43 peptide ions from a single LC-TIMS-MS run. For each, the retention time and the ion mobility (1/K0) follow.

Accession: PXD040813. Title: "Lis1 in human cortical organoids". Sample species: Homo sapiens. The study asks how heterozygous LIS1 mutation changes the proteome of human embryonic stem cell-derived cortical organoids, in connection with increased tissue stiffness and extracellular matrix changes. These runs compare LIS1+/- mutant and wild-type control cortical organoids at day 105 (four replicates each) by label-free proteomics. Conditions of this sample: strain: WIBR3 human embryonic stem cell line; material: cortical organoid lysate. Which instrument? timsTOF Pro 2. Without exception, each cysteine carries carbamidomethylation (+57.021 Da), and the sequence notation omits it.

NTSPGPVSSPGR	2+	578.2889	10.7	0.837
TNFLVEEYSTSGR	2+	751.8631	46.2	0.989
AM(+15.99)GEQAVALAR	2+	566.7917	19.1	0.863
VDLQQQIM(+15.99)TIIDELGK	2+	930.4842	102.9	1.067
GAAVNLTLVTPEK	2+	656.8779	48.2	0.914
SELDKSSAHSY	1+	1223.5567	8.9	1.504
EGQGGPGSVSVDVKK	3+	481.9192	15.5	0.728
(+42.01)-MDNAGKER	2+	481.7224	7.3	0.824
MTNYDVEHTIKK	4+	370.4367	17.4	0.674
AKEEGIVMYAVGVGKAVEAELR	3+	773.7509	61.0	0.994
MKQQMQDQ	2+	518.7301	3.9	0.830
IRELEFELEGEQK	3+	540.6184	44.7	0.783
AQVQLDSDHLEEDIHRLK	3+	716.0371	43.9	0.919
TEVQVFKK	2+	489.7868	12.0	0.818
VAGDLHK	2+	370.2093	0.1	0.712
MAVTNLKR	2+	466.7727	10.5	0.813
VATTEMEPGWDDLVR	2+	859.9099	58.5	1.030
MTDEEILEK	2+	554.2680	28.7	0.845
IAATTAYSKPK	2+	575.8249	9.2	0.918
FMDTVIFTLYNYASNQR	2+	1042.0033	91.6	1.138
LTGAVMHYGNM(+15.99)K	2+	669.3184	17.0	0.958
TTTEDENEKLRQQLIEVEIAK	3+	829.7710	49.7	0.989
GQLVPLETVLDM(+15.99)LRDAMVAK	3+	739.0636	101.9	0.923
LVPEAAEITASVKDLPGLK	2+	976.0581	65.7	1.194
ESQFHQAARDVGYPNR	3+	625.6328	61.3	0.868
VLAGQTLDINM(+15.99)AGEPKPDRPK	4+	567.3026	33.5	0.809
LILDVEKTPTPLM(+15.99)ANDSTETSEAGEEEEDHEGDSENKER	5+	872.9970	47.7	0.972
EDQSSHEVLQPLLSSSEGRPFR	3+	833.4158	51.6	1.009
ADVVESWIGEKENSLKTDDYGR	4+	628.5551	52.5	0.871
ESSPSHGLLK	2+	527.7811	10.0	0.844
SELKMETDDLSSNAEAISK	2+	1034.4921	42.9	1.126
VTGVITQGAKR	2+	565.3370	8.6	0.892
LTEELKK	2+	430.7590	6.9	0.759
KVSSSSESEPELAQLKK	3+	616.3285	18.6	0.841
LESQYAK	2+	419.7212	6.6	0.757
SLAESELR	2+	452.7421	18.0	0.795
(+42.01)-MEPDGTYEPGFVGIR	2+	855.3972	68.9	1.030
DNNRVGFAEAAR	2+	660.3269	17.4	0.910
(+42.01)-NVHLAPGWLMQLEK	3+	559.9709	63.9	0.777
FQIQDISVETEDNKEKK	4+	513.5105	36.9	0.741
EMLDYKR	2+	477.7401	13.3	0.802
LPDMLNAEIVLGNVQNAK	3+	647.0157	74.2	0.917
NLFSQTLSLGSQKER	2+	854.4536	49.6	1.088